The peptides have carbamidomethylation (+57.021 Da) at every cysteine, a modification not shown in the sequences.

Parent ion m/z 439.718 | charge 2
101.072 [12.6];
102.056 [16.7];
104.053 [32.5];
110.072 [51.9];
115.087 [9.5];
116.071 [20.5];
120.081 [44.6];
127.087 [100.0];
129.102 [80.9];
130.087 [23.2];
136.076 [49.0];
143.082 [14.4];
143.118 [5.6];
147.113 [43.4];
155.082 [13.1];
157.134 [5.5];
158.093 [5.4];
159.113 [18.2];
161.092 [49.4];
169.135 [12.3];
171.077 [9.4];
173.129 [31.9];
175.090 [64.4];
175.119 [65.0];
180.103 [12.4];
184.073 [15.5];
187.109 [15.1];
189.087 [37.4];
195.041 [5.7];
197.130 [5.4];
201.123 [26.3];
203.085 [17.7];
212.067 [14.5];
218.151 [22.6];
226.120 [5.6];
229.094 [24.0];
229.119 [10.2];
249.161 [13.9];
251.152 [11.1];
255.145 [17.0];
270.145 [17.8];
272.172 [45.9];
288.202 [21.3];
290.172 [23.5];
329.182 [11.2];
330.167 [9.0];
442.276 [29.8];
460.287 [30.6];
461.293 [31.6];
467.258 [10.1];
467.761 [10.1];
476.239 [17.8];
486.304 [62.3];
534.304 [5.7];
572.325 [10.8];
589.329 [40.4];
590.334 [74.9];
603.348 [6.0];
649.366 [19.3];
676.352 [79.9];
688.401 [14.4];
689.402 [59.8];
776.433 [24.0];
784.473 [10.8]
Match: AMSLEEAK [0.99]
PTMs: none; Calculated mass: 877.4215 Da; Share of listed intensity explained: 29%; Residues the ladder does not order: A1-M2
Peak annotations:
129.102 y1-H2O
676.352 y6
175.090 a2
147.113 y1
589.329 y5
104.053 Imm-M
201.123 y2-NH3
130.087 y1-NH3
218.151 y2
476.239 y4
203.085 b2
102.056 Imm-E
329.182 y3-H2O
330.167 y3-NH3

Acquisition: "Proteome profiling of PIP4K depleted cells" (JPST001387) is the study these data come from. The sample was taken from Homo sapiens. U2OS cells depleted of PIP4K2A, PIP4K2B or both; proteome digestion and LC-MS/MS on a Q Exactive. Sample conditions: strain: U2OS; material: cells. Protease: trypsin. Instrument used: Q Exactive.